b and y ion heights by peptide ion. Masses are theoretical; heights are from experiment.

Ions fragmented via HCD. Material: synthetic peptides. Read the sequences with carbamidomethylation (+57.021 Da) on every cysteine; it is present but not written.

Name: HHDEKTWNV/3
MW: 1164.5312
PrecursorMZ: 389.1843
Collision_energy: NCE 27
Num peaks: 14
118.086 100 y(1)+
138.066 9 b(2)++
195.580 12 b(3)++
232.129 11 y(2)+
260.101 13 b(4)++
275.125 87 b(2)+
324.148 7 b(5)++
374.672 28 b(6)++
390.152 43 b(3)+
467.712 62 b(7)++
519.195 42 b(4)+
524.733 32 b(8)++
647.290 26 b(5)+
748.337 9 b(6)+

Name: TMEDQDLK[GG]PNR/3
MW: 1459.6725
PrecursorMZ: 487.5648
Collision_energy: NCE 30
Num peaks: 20
175.119 9 y(1)+
193.611 6 y(3)++
233.095 10 b(2)+
289.162 3 y(2)+
314.680 4 y(4)++
362.138 1 b(3)+
371.222 4 y(5)++
386.215 100 y(3)+
477.165 2 b(4)+
492.765 1 y(7)++
550.278 3 y(8)++
614.799 5 y(9)++
628.353 26 y(4)+
680.320 2 y(10)++
720.250 5 b(6)+
741.437 9 y(5)+
833.335 2 b(7)+
856.464 10 y(6)+
984.522 2 y(7)+
1099.549 2 y(8)+

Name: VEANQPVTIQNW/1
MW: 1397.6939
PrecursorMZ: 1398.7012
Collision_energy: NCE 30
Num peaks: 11
205.097 10 y(1)+
229.118 27 b(2)+
300.155 21 b(3)+
319.140 20 y(2)+
414.198 32 b(4)+
447.199 13 y(3)+
542.257 100 b(5)+
639.310 20 b(6)+
738.378 40 b(7)+
839.426 21 b(8)+
857.452 49 y(7)+

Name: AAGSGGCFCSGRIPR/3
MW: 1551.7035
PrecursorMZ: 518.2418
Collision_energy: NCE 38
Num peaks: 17
143.081 33 b(2)+
175.119 13 y(1)+
200.103 7 b(3)+
272.172 18 y(2)+
287.135 1 b(4)+
343.209 3 y(6)++
385.256 7 y(3)+
423.224 9 y(7)++
496.758 25 y(8)++
576.774 18 y(9)++
605.284 26 y(10)++
633.795 63 y(11)++
677.311 29 y(12)++
685.410 2 y(6)+
705.822 100 y(13)++
741.340 13 y(14)++
845.441 2 y(7)+

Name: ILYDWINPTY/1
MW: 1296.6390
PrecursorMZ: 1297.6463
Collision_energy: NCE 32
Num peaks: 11
182.081 7 y(1)+
227.175 84 b(2)+
283.129 38 y(2)+
380.182 100 y(3)+
390.239 15 b(3)+
494.225 44 y(4)+
505.266 93 b(4)+
691.345 93 b(5)+
804.429 23 b(6)+
918.472 9 b(7)+
1015.525 2 b(8)+

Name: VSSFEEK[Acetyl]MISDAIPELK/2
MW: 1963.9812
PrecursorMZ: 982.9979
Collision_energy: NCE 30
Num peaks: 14
147.113 5 y(1)+
260.197 19 y(2)+
486.292 100 y(4)+
599.376 4 y(5)+
670.413 6 y(6)+
785.440 6 y(7)+
849.399 4 b(7)+
872.472 19 y(8)+
980.439 5 b(8)+
985.556 11 y(9)+
1093.523 2 b(9)+
1116.597 16 y(10)+
1286.702 7 y(11)+
1415.745 7 y(12)+

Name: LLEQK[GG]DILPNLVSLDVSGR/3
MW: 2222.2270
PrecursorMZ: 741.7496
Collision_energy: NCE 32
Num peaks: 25
175.119 2 y(1)+
227.175 15 b(2)+
232.140 2 y(2)+
319.172 6 y(3)+
356.218 4 b(3)+
418.241 23 y(4)+
484.277 3 b(4)+
533.268 21 y(5)+
578.820 13 y(11)++
635.362 2 y(12)++
639.856 4 b(10)++
646.352 17 y(6)+
696.398 3 b(11)++
726.414 4 b(5)+
733.384 100 y(7)+
832.452 49 y(8)+
841.441 11 b(6)+
945.536 14 y(9)+
954.525 14 b(7)+
1059.579 11 y(10)+
1067.609 17 b(8)+
1156.632 33 y(11)+
1269.716 3 y(12)+
1278.705 2 b(10)+
1497.827 1 y(14)+

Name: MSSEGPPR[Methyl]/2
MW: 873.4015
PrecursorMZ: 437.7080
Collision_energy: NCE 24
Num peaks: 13
189.135 4 y(1)+
219.080 39 b(2)+
286.187 3 y(2)+
306.112 4 b(3)+
328.672 8 y(6)++
372.188 6 y(7)++
383.240 34 y(3)+
435.154 6 b(4)+
440.262 85 y(4)+
492.176 2 b(5)+
569.304 27 y(5)+
656.336 100 y(6)+
743.368 75 y(7)+

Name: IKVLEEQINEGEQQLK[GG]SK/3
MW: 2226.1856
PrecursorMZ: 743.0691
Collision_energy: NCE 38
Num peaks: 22
147.113 18 y(1)+
234.145 44 y(2)+
242.186 32 b(2)+
341.255 38 b(3)+
454.339 12 b(4)+
476.283 100 y(3)+
477.287 15 b(8)++
583.381 11 b(5)+
589.367 55 y(4)+
627.340 7 b(11)++
712.424 17 b(6)+
717.425 23 y(5)+
840.483 43 b(7)+
845.484 19 y(6)+
953.567 14 b(8)+
974.527 12 y(7)+
1031.548 29 y(8)+
1067.609 10 b(9)+
1160.591 12 y(9)+
1253.674 3 b(11)+
1274.634 15 y(10)+
1387.718 6 y(11)+

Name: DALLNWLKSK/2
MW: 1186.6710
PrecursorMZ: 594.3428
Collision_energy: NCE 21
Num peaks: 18
147.113 8 y(1)+
187.071 35 b(2)+
234.145 46 y(2)+
300.155 91 b(3)+
362.240 28 y(3)+
413.239 32 b(4)+
444.769 21 y(7)++
475.324 19 y(4)+
501.311 87 y(8)++
527.282 12 b(5)+
536.829 74 y(9)++
661.403 33 y(5)+
713.362 16 b(6)+
775.446 100 y(6)+
826.446 18 b(7)+
888.530 77 y(7)+
954.541 8 b(8)+
1041.573 9 b(9)+

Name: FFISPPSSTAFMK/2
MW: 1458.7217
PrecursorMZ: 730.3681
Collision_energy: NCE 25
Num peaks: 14
278.153 1 y(2)+
295.144 74 b(2)+
408.228 18 b(3)+
434.715 2 y(8)++
483.242 58 y(9)++
495.260 21 b(4)+
496.259 5 y(4)+
526.758 9 y(10)++
583.300 3 y(11)++
592.313 2 b(5)+
868.423 14 y(8)+
965.476 100 y(9)+
1052.508 73 y(10)+
1165.592 29 y(11)+